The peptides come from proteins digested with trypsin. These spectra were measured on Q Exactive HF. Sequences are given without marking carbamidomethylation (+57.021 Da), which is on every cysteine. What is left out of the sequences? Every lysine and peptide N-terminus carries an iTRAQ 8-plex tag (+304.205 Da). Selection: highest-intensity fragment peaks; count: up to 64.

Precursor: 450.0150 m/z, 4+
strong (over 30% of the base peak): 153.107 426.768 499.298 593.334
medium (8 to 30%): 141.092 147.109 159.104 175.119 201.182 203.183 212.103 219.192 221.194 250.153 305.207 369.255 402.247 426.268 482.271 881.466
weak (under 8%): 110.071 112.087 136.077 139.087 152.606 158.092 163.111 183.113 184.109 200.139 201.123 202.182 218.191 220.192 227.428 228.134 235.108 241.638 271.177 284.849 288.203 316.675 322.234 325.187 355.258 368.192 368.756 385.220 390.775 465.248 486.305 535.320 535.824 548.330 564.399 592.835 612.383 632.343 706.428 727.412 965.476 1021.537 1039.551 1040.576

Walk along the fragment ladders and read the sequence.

In neutral form, the 4+ precursor at m/z 450.0150 has a mass of 1796.031 Da.

y ions read from the C-terminal end; the starting point is water plus a proton (19.018):
y1 175.119: +156.101 = R
y2 288.203: +113.084 = L/I
y3 402.247: +114.044 = N
y4 499.298: +97.051 = P
y5 612.383: +113.085 = L/I
y6 727.412: +115.029 = D
Difference between MH+ and the last y ion: 1069.63 = an unresolved gap

From these steps alone: [1069.63 Da]DLPNLR. L stands for leucine or isoleucine, which have the same mass.

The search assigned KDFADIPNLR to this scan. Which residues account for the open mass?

1069.63: (itraq8)-K(itraq8)DFA, 1069.638 by calculation
The peptide's calculated mass is 1796.041 Da.

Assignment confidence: 99%
Labelled peaks: 175.119 (y1), 288.203 (y2), 402.247 (y3), 499.298 (y4), 250.153 (y4^2), 612.383 (y5), 727.412 (y6), 369.255 (b1^2), 426.768 (b2^2), 535.824 (b4^2), 593.334 (b5^2), 158.092 (y1-NH3), 271.177 (y2-NH3), 385.220 (y3-NH3), 482.271 (y4-NH3), 241.638 (y4-NH3^2), 184.109 (internal PN-CO), 200.139 (internal NL-CO), 212.103 (internal PN), 228.134 (internal NL), 325.187 (internal IPN), 112.087 (imm R-NH3)